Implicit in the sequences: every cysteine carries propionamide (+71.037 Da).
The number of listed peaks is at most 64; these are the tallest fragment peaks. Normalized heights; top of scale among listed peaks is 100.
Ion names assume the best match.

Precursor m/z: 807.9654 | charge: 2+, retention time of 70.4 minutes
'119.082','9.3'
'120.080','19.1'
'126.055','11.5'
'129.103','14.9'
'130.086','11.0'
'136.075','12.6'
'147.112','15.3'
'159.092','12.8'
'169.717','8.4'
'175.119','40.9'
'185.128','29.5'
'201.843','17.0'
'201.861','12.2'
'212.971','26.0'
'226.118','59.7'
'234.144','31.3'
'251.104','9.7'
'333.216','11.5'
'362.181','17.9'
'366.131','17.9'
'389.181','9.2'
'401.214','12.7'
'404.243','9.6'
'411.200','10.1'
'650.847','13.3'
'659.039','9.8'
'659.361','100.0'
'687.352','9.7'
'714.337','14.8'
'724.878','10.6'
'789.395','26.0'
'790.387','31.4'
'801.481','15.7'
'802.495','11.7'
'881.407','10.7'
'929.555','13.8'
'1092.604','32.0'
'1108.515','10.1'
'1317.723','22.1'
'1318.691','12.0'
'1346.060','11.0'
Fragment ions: 129.103 (y1-H2O), 130.086 (y1-NH3), 136.075 (immonium Y), 147.112 (y1), 185.128 (b2), 226.118 (int(PQ)), 234.144 (y2), 333.216 (y3), 389.181 (int(PQY)), 650.847 (y12-NH3(2+)), 659.361 (y12(2+)), 801.481 (y8), 1092.604 (y10), 1317.723 (y12)
Peptide matches:
* LALPQYQGLQVAVSK (99%)
Chemical formula: C74H123N19O21
Precursor mass error: +1.3 ppm
Bonds covered: 7 of 14
Protein match: Protein amnionless (AMN, F1MQD9)
Species: Bos taurus
Specificity: one end was not made by the enzyme
Residues the ladder does not order: L1-A2, P4-Q5, Y6-Q7, G8-A12

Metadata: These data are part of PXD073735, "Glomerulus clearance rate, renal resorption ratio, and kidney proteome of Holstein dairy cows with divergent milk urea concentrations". Material from Bos taurus was analysed. Kidney cortex and medulla powder was lysed, separated by SDS-PAGE, and each lane cut into 10 slices for in-gel trypsin digestion. Peptides were run on EASY-nLC 1200 C18 nanoLC with a Q Exactive HF Orbitrap; slice data merged per animal. Recorded for this sample: strain: German Holstein; material: kidney cortex and medulla; medium: total mixed ration, 15% crude protein. The protease used was trypsin. Spectra were acquired on Q Exactive HF.